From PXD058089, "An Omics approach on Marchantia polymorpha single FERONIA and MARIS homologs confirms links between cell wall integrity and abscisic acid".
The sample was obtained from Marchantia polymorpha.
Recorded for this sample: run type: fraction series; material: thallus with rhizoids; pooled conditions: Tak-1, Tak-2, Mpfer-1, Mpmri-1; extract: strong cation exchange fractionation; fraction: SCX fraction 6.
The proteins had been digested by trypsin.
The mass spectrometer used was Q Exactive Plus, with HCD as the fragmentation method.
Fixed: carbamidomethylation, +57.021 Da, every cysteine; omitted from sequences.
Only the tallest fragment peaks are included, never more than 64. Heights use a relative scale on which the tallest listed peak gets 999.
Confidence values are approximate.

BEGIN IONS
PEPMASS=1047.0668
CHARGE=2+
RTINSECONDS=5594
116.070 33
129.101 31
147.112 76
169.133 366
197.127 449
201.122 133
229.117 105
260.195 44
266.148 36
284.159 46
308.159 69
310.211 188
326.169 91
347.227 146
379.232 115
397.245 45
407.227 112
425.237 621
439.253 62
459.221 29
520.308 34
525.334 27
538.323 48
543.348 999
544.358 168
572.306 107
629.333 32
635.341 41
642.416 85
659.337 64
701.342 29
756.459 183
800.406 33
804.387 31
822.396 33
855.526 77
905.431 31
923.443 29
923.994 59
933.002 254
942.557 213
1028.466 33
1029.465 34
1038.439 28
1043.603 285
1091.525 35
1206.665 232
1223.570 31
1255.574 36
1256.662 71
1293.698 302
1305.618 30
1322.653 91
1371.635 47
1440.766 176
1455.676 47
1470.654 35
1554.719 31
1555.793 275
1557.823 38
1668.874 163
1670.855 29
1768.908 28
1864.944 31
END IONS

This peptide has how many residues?
The peptide has 19 residues.

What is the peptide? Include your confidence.
EVPVLDFSYTSVNVPVSLK (99%)

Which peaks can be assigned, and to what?
- y(1)-H2O+, 129.101
- y(1)+, 147.112
- int(VP-CO), 169.133
- int(VP), 197.127
- a(2)+, 201.122
- b(2)+, 229.117
- y(2)+, 260.195
- int(PVS-H2O), 266.148
- int(PVS), 284.159
- b(3)-H2O+, 308.159
- int(PVL), 310.211
- b(3)+, 326.169
- y(3)+, 347.227
- a(4)+, 397.245
- b(4)-H2O+, 407.227
- b(4)+, 425.237
- b(5)-H2O+, 520.308
- y(5)-H2O+, 525.334
- b(5)+, 538.323
- y(5)+, 543.348
- int(PVLDF), 572.306
- b(6)-H2O+, 635.341
- y(6)+, 642.416
- int(PVLDFS), 659.337
- y(7)+, 756.459
- y(8)+, 855.526
- y(17)-H2O++, 923.994
- y(17)++, 933.002
- y(9)+, 942.557
- y(10)+, 1043.603
- y(11)+, 1206.665
- y(12)+, 1293.698
- y(13)+, 1440.766
- y(14)+, 1555.793
- y(15)+, 1668.874

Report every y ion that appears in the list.
y1, y2, y3, y5, y6, y7, y8, y9, y10, y11, y12, y13, y14, y15 and y17.